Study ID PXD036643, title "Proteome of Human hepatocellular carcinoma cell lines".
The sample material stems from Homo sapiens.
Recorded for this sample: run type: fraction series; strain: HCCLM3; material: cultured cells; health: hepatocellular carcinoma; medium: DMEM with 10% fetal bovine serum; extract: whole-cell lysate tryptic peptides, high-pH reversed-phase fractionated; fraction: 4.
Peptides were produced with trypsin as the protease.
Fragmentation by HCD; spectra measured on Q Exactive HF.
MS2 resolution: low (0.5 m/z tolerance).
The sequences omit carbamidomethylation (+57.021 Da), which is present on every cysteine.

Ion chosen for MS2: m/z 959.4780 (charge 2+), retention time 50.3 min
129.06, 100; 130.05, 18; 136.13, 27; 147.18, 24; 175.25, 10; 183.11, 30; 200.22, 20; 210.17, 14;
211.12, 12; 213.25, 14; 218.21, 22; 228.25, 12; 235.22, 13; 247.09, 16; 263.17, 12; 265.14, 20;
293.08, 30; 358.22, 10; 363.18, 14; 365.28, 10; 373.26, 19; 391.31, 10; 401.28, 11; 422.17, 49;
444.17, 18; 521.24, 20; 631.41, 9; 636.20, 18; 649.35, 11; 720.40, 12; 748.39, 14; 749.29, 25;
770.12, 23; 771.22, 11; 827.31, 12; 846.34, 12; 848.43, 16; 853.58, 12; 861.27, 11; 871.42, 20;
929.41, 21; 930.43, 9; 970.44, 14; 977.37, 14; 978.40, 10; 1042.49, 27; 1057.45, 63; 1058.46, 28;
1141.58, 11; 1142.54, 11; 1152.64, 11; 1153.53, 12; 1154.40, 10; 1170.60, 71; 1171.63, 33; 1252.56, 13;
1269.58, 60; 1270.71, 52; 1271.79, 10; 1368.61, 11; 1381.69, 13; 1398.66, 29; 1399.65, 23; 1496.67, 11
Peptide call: KVYEEVLSVTPNDGFAK and a sodium ion in place of a proton (+21.982 Da), position not fixed by the fragments 90%
Protein match: Aspartyl/asparaginyl beta-hydroxylase (ASPH, Q12797); Position in protein: 475-491; Precursor neutral mass: 1916.941 Da
Interpreted peaks:
| m/z | ion |
|---|---|
| 129.06 | y1-H2O |
| 1170.60 | y11 |
| 1057.45 | y10 |
| 1269.58 | y12 |
| 1270.71 | y12 M+1 |
| 422.17 | y4 |
| 1171.63 | y11 M+1 |
| 1398.66 | y13 |
| 1058.46 | y10 M+1 |
| 136.13 | immonium Y |
| 147.18 | y1 |
| 1399.65 | y13 M+1 |
| 218.21 | y2 |
| 871.42 | y8 |
| 200.22 | a2 |
| 373.26 | b3-H2O |
| 970.44 | y9 |
| 210.17 | b2-H2O |
| 363.18 | a3 |
| 748.39 | b6 |
| 1252.56 | y12-NH3 |
| 1153.53 | y11-NH3 |
| 228.25 | b2 |
| 720.40 | a6 |
| 649.35 | b5 |
| 1496.67 | b13 |
| 1154.40 | y11-NH3 M+1 |
| 365.28 | y3 |
| 391.31 | b3 |